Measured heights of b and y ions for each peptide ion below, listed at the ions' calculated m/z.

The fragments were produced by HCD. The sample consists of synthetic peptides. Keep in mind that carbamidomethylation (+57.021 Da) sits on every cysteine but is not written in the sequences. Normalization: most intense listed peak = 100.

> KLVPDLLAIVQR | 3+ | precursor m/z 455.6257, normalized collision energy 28
175.119 6 "y1" | 201.627 3 "y3++" | 258.169 10 "y4++" | 293.687 5 "y5++" | 303.178 16 "y2" | 333.713 3 "b6++" | 341.255 6 "b3" | 350.229 4 "y6++"
390.255 6 "b7++" | 402.246 65 "y3" | 425.773 5 "b8++" | 512.811 2 "y9++" | 515.330 60 "y4" | 553.334 25 "b5" | 586.367 100 "y5" | 666.419 92 "b6"
699.451 11 "y6" | 779.503 28 "b7" | 850.540 22 "b8" | 963.624 2 "b9"

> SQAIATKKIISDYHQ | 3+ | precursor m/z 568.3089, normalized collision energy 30
147.076 25 "y1" | 216.098 82 "b2" | 284.135 17 "y2" | 287.135 46 "b3" | 381.674 1 "y6++" | 400.219 4 "b4" | 414.751 1 "b8++" | 447.199 27 "y3"
471.293 4 "b9++" | 502.264 3 "y8++" | 527.835 2 "b10++" | 566.311 5 "y9++" | 616.835 10 "y10++" | 628.864 4 "b12++" | 649.258 28 "y5" | 652.354 39 "y11++"
700.399 5 "b7" | 708.896 31 "y12++" | 710.396 2 "b13++" | 744.414 100 "y13++" | 762.342 23 "y6" | 778.925 7 "b14++" | 808.444 1 "y14++" | 828.494 4 "b8"
875.426 13 "y7" | 941.578 1 "b9" | 1003.521 8 "y8" | 1131.616 2 "y9" | 1232.663 1 "y10"

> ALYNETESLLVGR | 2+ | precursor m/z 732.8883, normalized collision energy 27
175.119 7 "y1" | 185.128 53 "b2" | 232.140 100 "y2" | 331.209 51 "y3" | 348.192 19 "b3" | 444.293 47 "y4" | 462.235 10 "b4" | 557.377 18 "y5"
559.296 4 "y10++" | 591.277 18 "b5" | 640.828 23 "y11++" | 644.409 56 "y6" | 692.325 3 "b6" | 697.370 2 "y12++" | 773.452 49 "y7" | 821.368 3 "b7"
874.499 97 "y8" | 908.400 2 "b8" | 1003.542 47 "y9" | 1021.484 3 "b9" | 1117.585 71 "y10" | 1134.568 3 "b10" | 1233.636 2 "b11" | 1280.648 30 "y11"

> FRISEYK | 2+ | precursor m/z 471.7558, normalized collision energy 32
147.113 33 "y1" | 304.177 7 "b2" | 310.176 36 "y2" | 317.171 1 "b5++" | 417.261 2 "b3" | 504.293 9 "b4" | 526.251 2 "y4" | 633.336 100 "b5"
639.335 4 "y5" | 796.399 23 "b6"

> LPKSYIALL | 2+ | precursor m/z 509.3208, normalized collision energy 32
132.102 26 "y1" | 211.144 4 "b2" | 245.186 25 "y2" | 339.239 3 "b3" | 351.713 1 "b6++" | 387.231 3 "b7++" | 426.271 2 "b4" | 452.779 2 "y8++"
589.334 12 "b5" | 702.419 18 "b6" | 773.456 100 "b7" | 807.497 3 "y7" | 886.540 19 "b8" | 904.550 6 "y8"

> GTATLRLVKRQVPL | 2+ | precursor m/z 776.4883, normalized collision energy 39
159.076 14 "b2" | 229.155 100 "y2" | 230.114 8 "b3" | 328.223 6 "y3" | 331.161 11 "b4" | 548.851 39 "b10++" | 600.346 11 "b6" | 611.411 11 "y10++"
612.383 11 "y5" | 612.880 19 "b11++" | 662.415 6 "b12++" | 710.941 6 "b13++" | 713.430 6 "b7" | 740.478 14 "y6" | 812.499 17 "b8" | 839.546 17 "y7"
940.594 14 "b9" | 952.630 22 "y8"

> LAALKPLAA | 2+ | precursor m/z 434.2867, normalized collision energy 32
161.092 13 "y2" | 185.128 77 "b2" | 256.166 28 "b3" | 274.176 3 "y3" | 369.250 3 "b4" | 371.229 100 "y4" | 497.345 2 "b5" | 499.324 35 "y5"
594.397 28 "b6" | 612.408 14 "y6" | 683.445 46 "y7" | 707.481 5 "b7" | 754.482 30 "y8" | 778.519 3 "b8"

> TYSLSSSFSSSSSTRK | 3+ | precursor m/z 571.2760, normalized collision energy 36
147.113 51 "y1" | 265.118 37 "b2" | 352.150 3 "b3" | 376.698 3 "y7++" | 404.262 11 "y3" | 420.215 6 "y8++" | 491.294 17 "y4" | 493.749 14 "y9++"
537.265 31 "y10++" | 578.326 26 "y5" | 580.781 20 "y11++" | 624.297 37 "y12++" | 665.358 46 "y6" | 680.839 6 "y13++" | 724.355 23 "y14++" | 752.390 63 "y7"
839.422 100 "y8" | 986.490 40 "y9" | 1073.522 29 "y10" | 1160.554 20 "y11" | 1247.586 34 "y12"

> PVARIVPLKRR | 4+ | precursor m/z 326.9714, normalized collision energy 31
175.119 12 "y1" | 197.128 1 "b2" | 212.637 2 "b4++" | 230.161 1 "y3++" | 269.179 2 "b5++" | 318.713 4 "b6++" | 331.220 1 "y2" | 335.230 12 "y5++"
370.252 35 "y9+++" | 384.764 3 "y6++" | 403.275 100 "y10+++" | 424.267 1 "b4" | 441.306 7 "y7++" | 459.315 2 "y3" | 537.351 1 "b5" | 669.452 2 "y5"

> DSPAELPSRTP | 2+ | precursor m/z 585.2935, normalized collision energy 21
116.071 5 "y1" | 203.066 2 "b2" | 217.118 3 "y2" | 371.156 6 "b4" | 477.238 1 "b9++" | 484.264 100 "y9++" | 500.199 19 "b5" | 527.762 7 "b10++"
557.304 79 "y5" | 613.283 38 "b6" | 670.388 25 "y6" | 799.431 10 "y7" | 870.468 4 "y8" | 953.469 4 "b9" | 967.521 5 "y9" | 1054.516 9 "b10"

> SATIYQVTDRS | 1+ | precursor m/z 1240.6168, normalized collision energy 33
159.076 2 "b2" | 260.124 22 "b3" | 262.151 100 "y2" | 373.208 22 "b4" | 377.178 6 "y3" | 478.226 7 "y4" | 536.271 15 "b5" | 577.294 7 "y5"
664.330 9 "b6" | 705.353 5 "y6" | 763.398 8 "b7" | 868.416 6 "y7" | 1135.574 20 "b10" | 1153.585 75 "y10"

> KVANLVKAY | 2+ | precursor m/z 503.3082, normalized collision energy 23
182.081 20 "y1" | 228.171 16 "b2" | 253.118 44 "y2" | 299.208 6 "b3" | 377.253 3 "b7++" | 381.213 29 "y3" | 412.771 100 "b8++" | 480.282 16 "y4"
526.335 14 "b5" | 593.366 6 "y5" | 625.403 42 "b6" | 707.409 9 "y6" | 753.498 40 "b7" | 778.446 47 "y7" | 824.535 8 "b8" | 877.514 27 "y8"

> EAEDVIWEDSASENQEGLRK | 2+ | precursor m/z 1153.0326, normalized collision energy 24
303.214 11 "y2" | 330.130 5 "b3" | 445.157 26 "b4" | 473.319 37 "y4" | 544.225 100 "b5" | 602.362 11 "y5" | 657.309 63 "b6" | 730.421 11 "y6"
824.882 42 "y14++" | 843.388 32 "b7" | 844.464 26 "y7" | 881.424 42 "y15++" | 930.958 42 "y16++" | 972.431 16 "b8" | 973.506 11 "y8" | 988.471 26 "y17++"
1052.993 11 "y18++" | 1060.538 47 "y9" | 1079.980 11 "b19++" | 1087.458 26 "b9" | 1131.575 26 "y10" | 1174.490 5 "b10" | 1218.607 79 "y11" | 1245.527 5 "b11"
1333.634 53 "y12" | 1462.677 63 "y13" | 1648.756 100 "y14" | 1761.840 32 "y15" | 1832.746 5 "b16"